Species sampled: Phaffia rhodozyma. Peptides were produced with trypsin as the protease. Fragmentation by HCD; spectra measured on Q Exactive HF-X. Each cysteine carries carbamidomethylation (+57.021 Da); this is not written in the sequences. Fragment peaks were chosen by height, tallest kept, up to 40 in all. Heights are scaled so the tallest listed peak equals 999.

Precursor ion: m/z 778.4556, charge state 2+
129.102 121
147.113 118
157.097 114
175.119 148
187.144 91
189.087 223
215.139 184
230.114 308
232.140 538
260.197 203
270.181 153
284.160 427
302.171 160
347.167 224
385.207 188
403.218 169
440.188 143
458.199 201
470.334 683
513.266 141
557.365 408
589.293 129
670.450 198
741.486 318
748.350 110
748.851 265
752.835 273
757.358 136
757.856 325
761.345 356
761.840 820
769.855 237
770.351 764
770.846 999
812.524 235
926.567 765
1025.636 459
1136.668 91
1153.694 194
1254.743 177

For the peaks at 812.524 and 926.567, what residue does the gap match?
Difference 114.043, in line with asparagine (N) (residue mass 114.043).

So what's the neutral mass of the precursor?
It is 1554.897 Da, since (m/z − 1.00728) × 2 gives that value.

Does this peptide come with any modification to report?
Negative.

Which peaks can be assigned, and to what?
129.10 → y1-18
147.11 → y1
187.14 → int. LT-28
189.09 → b2
215.14 → int. LT
230.11 → int. TQ
260.20 → y2
284.16 → b3-18
302.17 → b3
385.21 → b4-18
403.22 → b4
470.33 → y4
513.27 → b5-18
557.37 → y5
670.45 → y6
741.49 → y7
812.52 → y8
926.57 → y9
1025.64 → y10
1136.67 → y11-17
1153.69 → y11
1254.74 → y12

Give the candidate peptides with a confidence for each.
TSLTQVNAALSPILK (secure, 99%)